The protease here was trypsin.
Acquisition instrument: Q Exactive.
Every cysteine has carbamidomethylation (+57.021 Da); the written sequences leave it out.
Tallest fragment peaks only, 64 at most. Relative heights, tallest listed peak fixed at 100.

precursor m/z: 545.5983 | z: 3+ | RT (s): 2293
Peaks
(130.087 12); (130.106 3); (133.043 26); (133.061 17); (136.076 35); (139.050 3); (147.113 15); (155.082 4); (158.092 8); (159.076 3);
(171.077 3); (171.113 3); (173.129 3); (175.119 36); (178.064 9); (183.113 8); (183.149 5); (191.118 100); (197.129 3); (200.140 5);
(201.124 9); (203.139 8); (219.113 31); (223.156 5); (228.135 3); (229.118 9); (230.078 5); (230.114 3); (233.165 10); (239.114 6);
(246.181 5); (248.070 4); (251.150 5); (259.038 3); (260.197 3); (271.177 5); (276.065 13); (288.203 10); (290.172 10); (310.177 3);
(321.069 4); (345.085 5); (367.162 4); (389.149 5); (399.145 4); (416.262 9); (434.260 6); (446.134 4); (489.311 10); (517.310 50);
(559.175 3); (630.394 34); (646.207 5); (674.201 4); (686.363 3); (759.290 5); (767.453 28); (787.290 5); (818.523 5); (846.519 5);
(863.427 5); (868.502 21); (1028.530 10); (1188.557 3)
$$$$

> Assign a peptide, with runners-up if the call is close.
AFLDCCTHITQLR (99%)

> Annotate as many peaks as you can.
imm. C(cam) at 133.043 | y1-NH3+ at 158.092 | y1+ at 175.119 | a2+ at 191.118 | internal LD-CO at 201.124 | b2+ at 219.113 | internal HI-CO at 223.156 | internal LD at 229.118 | internal TQ at 230.114 | internal TH at 239.114 | internal DC-CO at 248.070 | internal HI at 251.150 | y2-NH3+ at 271.177 | internal DC at 276.065 | y2+ at 288.203 | internal CC at 321.069 | internal LDC at 389.149 | internal CTH at 399.145 | y3+ at 416.262 | y4+ at 517.310 | internal CCTH at 559.175 | y5+ at 630.394 | y6+ at 767.453 | y7+ at 868.502 | y8+ at 1028.530 | y9+ at 1188.557

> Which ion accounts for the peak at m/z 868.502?
That peak, m/z 868.502, is y7+: the last 7 residues (THITQLR), charge 1+.

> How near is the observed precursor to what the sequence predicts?
Taking 545.5974 as the calculated m/z, the error equals +1.6 ppm.

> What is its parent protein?
Complement C3 (C3, A0A9L0RG95), residues 796 to 808.